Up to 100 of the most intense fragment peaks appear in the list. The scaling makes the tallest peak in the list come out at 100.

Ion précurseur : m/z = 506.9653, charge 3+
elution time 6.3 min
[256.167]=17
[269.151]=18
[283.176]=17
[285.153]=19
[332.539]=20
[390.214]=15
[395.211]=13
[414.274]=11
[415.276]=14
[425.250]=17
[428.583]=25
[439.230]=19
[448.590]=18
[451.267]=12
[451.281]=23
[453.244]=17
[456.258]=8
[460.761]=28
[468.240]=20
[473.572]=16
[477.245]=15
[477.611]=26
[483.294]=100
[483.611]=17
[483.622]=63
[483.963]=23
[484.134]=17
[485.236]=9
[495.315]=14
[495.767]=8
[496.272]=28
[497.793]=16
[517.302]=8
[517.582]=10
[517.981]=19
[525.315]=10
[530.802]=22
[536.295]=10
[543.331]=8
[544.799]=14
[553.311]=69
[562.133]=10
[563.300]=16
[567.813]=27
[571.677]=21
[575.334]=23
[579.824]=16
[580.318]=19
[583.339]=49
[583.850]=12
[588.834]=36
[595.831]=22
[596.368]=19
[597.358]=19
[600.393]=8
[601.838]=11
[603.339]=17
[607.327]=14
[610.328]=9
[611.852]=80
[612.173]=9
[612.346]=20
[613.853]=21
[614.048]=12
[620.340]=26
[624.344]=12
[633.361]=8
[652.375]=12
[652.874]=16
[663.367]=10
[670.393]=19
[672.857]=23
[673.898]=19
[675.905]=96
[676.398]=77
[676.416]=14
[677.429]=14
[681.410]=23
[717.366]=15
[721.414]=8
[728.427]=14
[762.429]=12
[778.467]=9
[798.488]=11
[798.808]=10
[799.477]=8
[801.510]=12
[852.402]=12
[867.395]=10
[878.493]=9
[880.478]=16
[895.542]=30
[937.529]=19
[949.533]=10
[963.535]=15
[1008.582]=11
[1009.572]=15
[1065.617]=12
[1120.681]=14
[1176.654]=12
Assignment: APKGAQAPKGAQAPVK
Probability correct: 99%
Could also be: n/a
Modified residues: none | Mass error: +4.1 ppm | Intensity explained: 28% | Cleavages seen: 10 of 15
Fragment matches:
m/z 675.91: y14 2+
m/z 611.85: y13 2+
m/z 553.31: b6
m/z 583.34: y12 2+
m/z 588.83: b13 2+
m/z 895.54: y9
m/z 670.39: y7
m/z 580.32: b13-NH3 2+
m/z 425.25: b5
m/z 603.34: y13-NH3 2+
m/z 283.18: int PKG
m/z 579.82: b13-H2O 2+
m/z 544.80: b12-NH3 2+
m/z 607.33: b7-NH3
m/z 624.34: b7
m/z 1176.65: b13
m/z 414.27: y4
m/z 798.49: y8
m/z 525.32: a6
m/z 721.41: b8

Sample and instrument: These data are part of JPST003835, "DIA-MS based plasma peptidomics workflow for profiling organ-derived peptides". The sample was prepared from Mus musculus. Sample details: material: liver; extract: endogenous peptide extract. These are peptides measured without any protease digest. The instrument in this experiment was timsTOF HT.